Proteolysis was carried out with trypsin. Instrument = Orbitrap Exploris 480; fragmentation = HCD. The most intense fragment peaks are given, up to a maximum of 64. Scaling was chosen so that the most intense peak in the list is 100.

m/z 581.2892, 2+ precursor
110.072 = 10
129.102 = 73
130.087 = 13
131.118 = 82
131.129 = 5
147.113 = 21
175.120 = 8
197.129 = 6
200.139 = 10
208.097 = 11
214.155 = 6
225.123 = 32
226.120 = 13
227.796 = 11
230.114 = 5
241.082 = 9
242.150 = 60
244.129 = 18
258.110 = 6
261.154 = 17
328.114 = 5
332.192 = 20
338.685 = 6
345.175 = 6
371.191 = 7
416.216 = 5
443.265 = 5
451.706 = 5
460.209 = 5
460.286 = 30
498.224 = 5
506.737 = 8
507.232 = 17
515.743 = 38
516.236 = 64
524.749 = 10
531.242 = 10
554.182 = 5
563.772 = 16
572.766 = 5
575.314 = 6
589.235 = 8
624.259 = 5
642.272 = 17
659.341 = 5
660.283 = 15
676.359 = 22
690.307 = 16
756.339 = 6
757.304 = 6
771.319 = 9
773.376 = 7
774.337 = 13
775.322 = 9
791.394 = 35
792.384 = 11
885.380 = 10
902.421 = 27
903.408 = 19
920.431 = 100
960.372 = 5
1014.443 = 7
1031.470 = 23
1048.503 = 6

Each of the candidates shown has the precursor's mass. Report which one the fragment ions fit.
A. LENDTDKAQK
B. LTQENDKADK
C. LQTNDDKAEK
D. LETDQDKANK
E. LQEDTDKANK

Option: E; peptide: LQEDTDKANK. Matches (b and y ions) = 3 for A, 3 for B, 5 for C, 7 for D and 13 for E.

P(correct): 99%
Assignments:
y1: 147.113
y2: 261.154
y3: 332.192
y4: 460.286
y5: 575.314
y6: 676.359
y6(2+): 338.685
y7: 791.394
y8: 920.431
y9: 1048.503
y9(2+): 524.749
b2: 242.150
b3: 371.191
y1-H2O: 129.102
y1-NH3: 130.087
y2-NH3: 244.129
y4-NH3: 443.265
y6-NH3: 659.341
y7-H2O: 773.376
y8-H2O: 902.421
y8-NH3: 903.408
y8-H2O(2+): 451.706
y9-NH3: 1031.470
y9-H2O(2+): 515.743
y9-NH3(2+): 516.236
b2-NH3: 225.123
a2: 214.155
precursor-NH3(2+): 572.766
internal KA: 200.139
internal QE-CO: 230.114
internal QE: 258.110
internal TDK: 345.175
internal TDKA: 416.216